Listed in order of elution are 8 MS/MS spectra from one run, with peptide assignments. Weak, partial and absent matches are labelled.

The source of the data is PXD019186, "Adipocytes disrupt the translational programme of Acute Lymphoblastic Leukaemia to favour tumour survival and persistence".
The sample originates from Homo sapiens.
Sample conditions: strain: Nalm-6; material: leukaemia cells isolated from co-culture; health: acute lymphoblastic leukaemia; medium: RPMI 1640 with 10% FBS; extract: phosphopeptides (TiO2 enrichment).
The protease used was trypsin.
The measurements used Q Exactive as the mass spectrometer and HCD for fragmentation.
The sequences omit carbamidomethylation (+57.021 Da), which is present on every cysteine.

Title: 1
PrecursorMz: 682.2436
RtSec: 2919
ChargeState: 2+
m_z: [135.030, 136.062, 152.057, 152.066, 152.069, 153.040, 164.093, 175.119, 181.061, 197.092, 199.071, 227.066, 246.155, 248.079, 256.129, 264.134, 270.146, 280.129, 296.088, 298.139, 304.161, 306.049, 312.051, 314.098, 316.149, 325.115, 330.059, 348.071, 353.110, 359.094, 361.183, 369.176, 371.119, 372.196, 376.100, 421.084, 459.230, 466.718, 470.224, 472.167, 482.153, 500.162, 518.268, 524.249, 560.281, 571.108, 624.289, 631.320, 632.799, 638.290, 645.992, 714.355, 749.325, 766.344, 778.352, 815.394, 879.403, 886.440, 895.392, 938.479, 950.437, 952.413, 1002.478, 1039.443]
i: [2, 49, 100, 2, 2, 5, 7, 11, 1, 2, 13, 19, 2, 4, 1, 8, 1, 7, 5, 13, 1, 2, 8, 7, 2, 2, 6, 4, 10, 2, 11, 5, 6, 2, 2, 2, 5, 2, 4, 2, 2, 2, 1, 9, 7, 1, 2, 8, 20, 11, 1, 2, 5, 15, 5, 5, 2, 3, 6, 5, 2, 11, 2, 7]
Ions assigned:
y1: 175.119
y2: 304.161
y3: 361.183
y4: 524.249
y5: 638.290
y6: 766.344
y7: 895.392
y8: 952.413
y9: 1039.443
y6-NH3: 749.325
b2-H3PO4: 227.066
b3-H3PO4: 314.098
b4-H3PO4: 371.119
b5-H3PO4: 500.162
Proposed sequence: (ac)-S(ph)DSGEQNYGER 98%
Modified residues: acetylation on the N-terminus and phosphorylation on S1
Bonds covered: 9 of 10
Protein's organism: Homo sapiens

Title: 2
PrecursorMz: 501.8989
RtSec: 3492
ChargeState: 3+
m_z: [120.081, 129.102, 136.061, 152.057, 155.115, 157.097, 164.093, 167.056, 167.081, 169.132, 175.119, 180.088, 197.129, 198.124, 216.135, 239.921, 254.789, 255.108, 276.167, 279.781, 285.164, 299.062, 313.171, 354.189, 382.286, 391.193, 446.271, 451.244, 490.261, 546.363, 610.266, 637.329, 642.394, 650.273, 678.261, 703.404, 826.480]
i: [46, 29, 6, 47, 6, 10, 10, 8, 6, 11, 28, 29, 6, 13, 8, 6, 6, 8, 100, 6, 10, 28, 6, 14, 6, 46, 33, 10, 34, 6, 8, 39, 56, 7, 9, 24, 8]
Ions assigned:
y1: 175.119
y2: 276.167
y3: 391.193
y4: 490.261
y5: 637.329
b2: 216.135
b5: 610.266
b2-H2O: 198.124
F immonium: 120.081
Proposed sequence: KSS(ph)INEQFVDTR 65%; alternatively KS(ph)SINEQFVDTR 35%
Protein's organism: Homo sapiens

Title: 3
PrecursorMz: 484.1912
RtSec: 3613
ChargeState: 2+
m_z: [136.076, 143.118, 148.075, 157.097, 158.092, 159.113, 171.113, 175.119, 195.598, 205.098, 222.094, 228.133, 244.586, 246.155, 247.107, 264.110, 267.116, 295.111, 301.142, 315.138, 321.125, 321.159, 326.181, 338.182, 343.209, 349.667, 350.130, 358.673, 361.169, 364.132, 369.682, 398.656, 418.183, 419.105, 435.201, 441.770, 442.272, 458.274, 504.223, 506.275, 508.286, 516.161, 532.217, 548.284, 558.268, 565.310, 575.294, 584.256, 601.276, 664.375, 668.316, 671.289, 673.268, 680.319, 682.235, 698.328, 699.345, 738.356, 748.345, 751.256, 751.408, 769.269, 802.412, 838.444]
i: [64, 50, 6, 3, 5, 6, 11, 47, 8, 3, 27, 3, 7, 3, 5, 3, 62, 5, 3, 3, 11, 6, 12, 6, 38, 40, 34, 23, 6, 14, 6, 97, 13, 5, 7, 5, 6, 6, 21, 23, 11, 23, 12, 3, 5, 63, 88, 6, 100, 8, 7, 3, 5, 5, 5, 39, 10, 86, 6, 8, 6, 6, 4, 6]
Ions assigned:
y1: 175.119
y2: 246.155
y3: 343.209
y4: 506.275
y5: 673.268
b2: 295.111
y1-NH3: 158.092
y3-NH3: 326.181
y5-H3PO4: 575.294
y6-H3PO4: 738.356
y6-H3PO4++: 369.682
b3-H3PO4: 364.132
a2: 267.116
prec-H3PO4++: 435.201
Y immonium: 136.076
Proposed sequence: MYS(ph)YPAR 99%
Modified residues: phosphorylation on S3
Bonds covered: 5 of 6
Protein's organism: Homo sapiens

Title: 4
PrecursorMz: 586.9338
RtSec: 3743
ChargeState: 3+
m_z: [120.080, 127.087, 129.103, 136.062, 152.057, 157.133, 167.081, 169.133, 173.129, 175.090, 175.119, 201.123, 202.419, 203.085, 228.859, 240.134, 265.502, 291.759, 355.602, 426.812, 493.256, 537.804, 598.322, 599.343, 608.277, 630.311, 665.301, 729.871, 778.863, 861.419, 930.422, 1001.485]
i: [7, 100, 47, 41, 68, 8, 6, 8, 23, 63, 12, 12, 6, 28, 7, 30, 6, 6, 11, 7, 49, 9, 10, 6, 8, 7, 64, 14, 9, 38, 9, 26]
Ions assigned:
y1: 175.119
y4: 493.256
y5: 608.277
y6: 665.301
y8: 861.419
y14++: 778.863
b2: 203.085
y10-H3PO4: 1001.485
y14-H3PO4++: 729.871
a2: 175.090
TV-CO internal: 173.129
TV internal: 201.123
F immonium: 120.080
Proposed sequence: AMTVEKAS(ph)PVGDGNFR 85%
Modified residues: phosphorylation on S8
Bonds covered: 6 of 15
Protein's organism: Homo sapiens

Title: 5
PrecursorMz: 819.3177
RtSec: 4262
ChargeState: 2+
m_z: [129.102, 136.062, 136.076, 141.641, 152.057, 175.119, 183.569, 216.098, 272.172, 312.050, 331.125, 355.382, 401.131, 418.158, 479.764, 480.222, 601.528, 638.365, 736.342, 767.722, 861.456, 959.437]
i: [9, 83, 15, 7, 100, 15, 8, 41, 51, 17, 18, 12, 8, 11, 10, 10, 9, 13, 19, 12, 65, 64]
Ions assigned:
y1: 175.119
y2: 272.172
y6: 736.342
b2: 216.098
b3: 331.125
b4: 418.158
y6-H3PO4: 638.365
y9-H3PO4: 959.437
y9-H3PO4++: 480.222
b4-NH3: 401.131
Y immonium: 136.076
Proposed sequence: SQDSYPGS(ph)PSLS(ph)PR 90%; alternatively SQDSYPGS(ph)PS(ph)LSPR 5%
Modified residues: phosphorylation on S8 and phosphorylation on S12
Bonds covered: 6 of 13
Protein's organism: Homo sapiens

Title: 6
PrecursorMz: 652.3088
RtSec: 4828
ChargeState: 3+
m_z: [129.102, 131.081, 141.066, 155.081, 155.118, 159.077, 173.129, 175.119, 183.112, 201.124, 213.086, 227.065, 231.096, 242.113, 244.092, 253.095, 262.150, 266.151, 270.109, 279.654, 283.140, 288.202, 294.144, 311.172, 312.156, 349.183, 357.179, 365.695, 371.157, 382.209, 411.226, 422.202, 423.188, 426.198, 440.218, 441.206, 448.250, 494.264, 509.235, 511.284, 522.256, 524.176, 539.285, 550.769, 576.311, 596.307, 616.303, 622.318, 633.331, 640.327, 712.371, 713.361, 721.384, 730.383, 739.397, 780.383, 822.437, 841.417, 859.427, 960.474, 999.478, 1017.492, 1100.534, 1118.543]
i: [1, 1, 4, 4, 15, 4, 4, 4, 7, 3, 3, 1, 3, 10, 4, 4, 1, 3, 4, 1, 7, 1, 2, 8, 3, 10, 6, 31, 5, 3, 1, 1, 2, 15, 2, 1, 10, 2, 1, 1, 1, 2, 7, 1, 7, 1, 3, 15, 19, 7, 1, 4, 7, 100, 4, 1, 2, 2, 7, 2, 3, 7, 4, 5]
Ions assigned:
y1: 175.119
y2: 262.150
y3: 349.183
y4: 448.250
y5: 576.311
y6: 633.331
y7: 730.383
y7++: 365.695
y8: 859.427
y9: 960.474
y10: 1017.492
y11: 1118.543
b4: 524.176
y5-H2O++: 279.654
y6-NH3: 616.303
y7-H2O: 712.371
y7-NH3: 713.361
y7-NH3++: 357.179
y8-H2O: 841.417
y10-H2O: 999.478
y11-H2O: 1100.534
y11-H2O++: 550.769
b2-H3PO4: 183.112
b3-H3PO4: 311.172
b4-H3PO4: 426.198
b5-H3PO4: 539.285
b6-H3PO4: 640.327
b7-H3PO4: 739.397
a2: 253.095
TG-CO internal: 131.081
TG-H2O internal: 141.066
PG internal: 155.081
TG internal: 159.077
TV-CO internal: 173.129
TV internal: 201.124
TE-H2O internal: 213.086
TE internal: 231.096
QD internal: 244.092
PGQ internal: 283.140
PGQV internal: 382.209
Proposed sequence: S(ph)IQDLTVTGTEPGQVSSR 98%
Modified residues: phosphorylation on S1
Bonds covered: 12 of 17
Protein's organism: Homo sapiens

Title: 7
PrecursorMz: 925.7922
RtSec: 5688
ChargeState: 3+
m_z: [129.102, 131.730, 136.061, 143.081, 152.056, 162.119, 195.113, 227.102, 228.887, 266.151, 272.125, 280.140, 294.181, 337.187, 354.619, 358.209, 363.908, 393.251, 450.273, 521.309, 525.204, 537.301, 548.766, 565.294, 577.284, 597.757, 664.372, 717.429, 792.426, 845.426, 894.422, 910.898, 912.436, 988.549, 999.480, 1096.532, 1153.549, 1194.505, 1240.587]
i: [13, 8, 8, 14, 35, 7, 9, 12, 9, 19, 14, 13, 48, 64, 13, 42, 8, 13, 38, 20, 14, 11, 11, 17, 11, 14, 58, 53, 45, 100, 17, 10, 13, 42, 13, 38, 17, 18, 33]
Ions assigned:
y4: 358.209
y5: 525.204
y12: 1194.505
y12++: 597.757
y19++: 894.422
b2: 143.081
b3: 272.125
b6: 565.294
b7: 664.372
b8: 792.426
b10: 988.549
y1-H2O: 129.102
y10-H3PO4: 912.436
y11-H3PO4: 999.480
y12-H3PO4: 1096.532
y12-H3PO4++: 548.766
y13-H3PO4: 1153.549
y13-H3PO4++: 577.284
y14-H3PO4: 1240.587
y19-H3PO4++: 845.426
a6: 537.301
PP internal: 195.113
EP internal: 227.102
PPA internal: 266.151
PPV internal: 294.181
PPAA internal: 337.187
PPVV internal: 393.251
PPAAL internal: 450.273
PPVVQ internal: 521.309
Proposed sequence: AAEPPVVQPVPPAALSGPSGEEGLS(ph)PGGK 90%
Modified residues: phosphorylation on S25
Bonds covered: 9 of 28
Protein's organism: Homo sapiens

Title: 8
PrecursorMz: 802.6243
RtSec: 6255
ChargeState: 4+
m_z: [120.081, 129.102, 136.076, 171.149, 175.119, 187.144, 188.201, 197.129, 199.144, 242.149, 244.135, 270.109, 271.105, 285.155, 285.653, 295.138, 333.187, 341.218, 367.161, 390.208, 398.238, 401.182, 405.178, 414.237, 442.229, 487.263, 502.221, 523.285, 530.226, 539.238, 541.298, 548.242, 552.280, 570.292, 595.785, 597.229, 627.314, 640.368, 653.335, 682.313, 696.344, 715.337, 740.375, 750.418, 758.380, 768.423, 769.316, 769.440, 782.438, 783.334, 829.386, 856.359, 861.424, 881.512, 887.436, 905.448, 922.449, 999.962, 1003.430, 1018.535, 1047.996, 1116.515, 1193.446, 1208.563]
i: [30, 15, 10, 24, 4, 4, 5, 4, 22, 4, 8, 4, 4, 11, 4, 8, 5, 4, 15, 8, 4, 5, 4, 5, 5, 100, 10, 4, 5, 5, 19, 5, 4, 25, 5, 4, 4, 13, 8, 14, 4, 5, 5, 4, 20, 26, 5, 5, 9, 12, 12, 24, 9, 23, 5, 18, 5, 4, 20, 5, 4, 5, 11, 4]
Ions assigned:
y1: 175.119
y3: 333.187
y4: 390.208
y5: 487.263
y5++: 244.135
y7: 769.316
y8: 856.359
y9: 1003.430
y9++: 502.221
y10: 1116.515
b2: 199.144
b6: 541.298
b7: 640.368
b8: 768.423
b9: 881.512
y6-H3PO4: 570.292
y6-H3PO4++: 285.653
y8-H3PO4: 758.380
y9-H3PO4: 905.448
y10-H3PO4: 1018.535
b6-H2O: 523.285
b8-H2O: 750.418
a2: 171.149
QL internal: 242.149
PGD internal: 270.109
GVQ internal: 285.155
VQL internal: 341.218
PPGD internal: 367.161
GVQL internal: 398.238
PPGDY internal: 530.226
F immonium: 120.081
Y immonium: 136.076
Proposed sequence: VVLGDGVQLPPGDYSTT(ph)PGGTLFSTT(ph)PGGTR 40%; alternatively VVLGDGVQLPPGDYS(ph)TTPGGTLFSTT(ph)PGGTR 25%; alternatively VVLGDGVQLPPGDYST(ph)TPGGTLFSTT(ph)PGGTR 10%; alternatively VVLGDGVQLPPGDY(ph)STTPGGTLFSTT(ph)PGGTR 5%
Protein's organism: Homo sapiens